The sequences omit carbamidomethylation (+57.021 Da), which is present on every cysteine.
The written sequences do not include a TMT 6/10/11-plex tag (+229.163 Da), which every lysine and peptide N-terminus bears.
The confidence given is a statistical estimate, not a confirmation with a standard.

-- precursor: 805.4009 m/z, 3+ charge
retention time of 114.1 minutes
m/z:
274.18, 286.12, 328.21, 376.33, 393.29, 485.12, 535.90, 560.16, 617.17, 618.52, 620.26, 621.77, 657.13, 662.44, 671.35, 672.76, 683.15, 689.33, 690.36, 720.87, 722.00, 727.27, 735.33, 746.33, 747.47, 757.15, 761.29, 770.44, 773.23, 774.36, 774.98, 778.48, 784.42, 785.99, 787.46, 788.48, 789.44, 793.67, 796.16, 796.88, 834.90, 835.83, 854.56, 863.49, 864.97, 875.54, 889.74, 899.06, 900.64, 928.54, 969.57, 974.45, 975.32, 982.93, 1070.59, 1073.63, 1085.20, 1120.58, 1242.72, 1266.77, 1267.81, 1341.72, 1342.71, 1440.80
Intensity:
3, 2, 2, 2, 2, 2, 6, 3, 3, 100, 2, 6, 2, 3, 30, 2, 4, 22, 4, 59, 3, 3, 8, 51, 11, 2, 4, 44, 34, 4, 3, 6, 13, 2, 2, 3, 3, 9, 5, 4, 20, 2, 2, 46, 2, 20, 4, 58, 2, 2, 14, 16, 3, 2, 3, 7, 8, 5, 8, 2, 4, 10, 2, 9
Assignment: GMTTDAYTGDVVVEGAPQFAR
Certainty: firm, 99%
Modified residues: only the fixed ones
Elemental formula: C102[13C]4H165N26[15N]O35S
Calculated mass: 2413.1787 Da
Cleavages seen: 13 of 20
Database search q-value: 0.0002
Source protein: Uncharacterized protein (PAPYR_7483, A0ABQ8UD57)
Measured neutral mass: 2413.181 Da
Stretches of unproven order: G1-T4, A6-Y7, G9-D10, P17-Q18, A20-R21
Ions assigned:
y5: 618.52
b12++: 720.87
b16++: 899.06
y7: 746.33
b15++: 863.49
b13++: 770.44
b11++: 671.35
y6: 689.33
y8: 875.54
b14++: 834.90
y9: 974.45
b7: 969.57
y7 13C: 747.47
b11: 1341.72
b12: 1440.80
b5: 735.33
b10: 1242.72
b19++: 1085.20
y10: 1073.63
y6 13C: 690.36
y9 13C: 975.32
b8: 1070.59
b11-H2O++: 662.44
b6-H2O: 788.48
b15-H2O++: 854.56
b11 13C: 1342.71
y3-NH3: 376.33
y3: 393.29
b4: 620.26

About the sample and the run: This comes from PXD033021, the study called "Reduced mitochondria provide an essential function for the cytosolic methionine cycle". The sample was taken from Paratrimastix pyriformis. The sample: material: cells; tmt channels: differential centrifugation subcellular fractions (LOPIT). The enzyme used for digestion was trypsin. For these measurements the instrument was Orbitrap Fusion and fragmentation was done by CID. Low-resolution MS/MS; allow 0.5 m/z on fragment masses.